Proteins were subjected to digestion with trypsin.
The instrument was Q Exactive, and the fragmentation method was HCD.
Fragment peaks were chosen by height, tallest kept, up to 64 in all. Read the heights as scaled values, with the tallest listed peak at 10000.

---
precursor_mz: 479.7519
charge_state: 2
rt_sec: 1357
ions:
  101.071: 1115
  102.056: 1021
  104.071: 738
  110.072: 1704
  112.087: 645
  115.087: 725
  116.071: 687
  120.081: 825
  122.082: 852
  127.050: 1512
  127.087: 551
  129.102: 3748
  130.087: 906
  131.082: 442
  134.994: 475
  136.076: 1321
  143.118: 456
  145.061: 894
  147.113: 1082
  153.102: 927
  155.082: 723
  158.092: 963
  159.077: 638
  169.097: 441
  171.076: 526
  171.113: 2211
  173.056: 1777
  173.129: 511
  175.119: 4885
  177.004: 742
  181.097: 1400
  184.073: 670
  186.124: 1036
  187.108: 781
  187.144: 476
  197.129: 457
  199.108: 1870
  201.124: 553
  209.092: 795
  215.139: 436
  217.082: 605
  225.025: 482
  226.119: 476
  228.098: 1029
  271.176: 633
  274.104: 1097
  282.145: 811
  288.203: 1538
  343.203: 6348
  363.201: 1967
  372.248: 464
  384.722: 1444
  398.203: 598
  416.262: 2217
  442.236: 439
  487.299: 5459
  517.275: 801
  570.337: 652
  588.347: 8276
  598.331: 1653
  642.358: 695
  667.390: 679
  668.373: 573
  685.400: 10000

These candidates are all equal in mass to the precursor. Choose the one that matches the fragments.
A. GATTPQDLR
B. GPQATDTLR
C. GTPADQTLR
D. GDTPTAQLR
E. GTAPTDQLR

Which one? D, GDTPTAQLR. Matching b and y ions: 2 for A, 3 for B, 3 for C, 9 for D and 4 for E.

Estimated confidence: 0.99
Fragment matches: y6 = 685.400 | y5 = 588.347 | y6(2+) = 343.203 | y4 = 487.299 | y1 = 175.119 | y3 = 416.262 | internal TP-CO = 171.113 | internal TP = 199.108 | b2 = 173.056 | y2 = 288.203 | y7-H2O(2+) = 384.722 | internal TP-H2O = 181.097 | imm(Q) = 101.071 | b3 = 274.104 | y1-NH3 = 158.092 | a2 = 145.061 | y6-H2O = 667.390 | y5-H2O = 570.337 | imm(R-NH3) = 112.087 | y2-NH3 = 271.176 | internal DT = 217.082 | internal PTAQ = 398.203 | y6-NH3 = 668.373 | y8-H2O(2+) = 442.236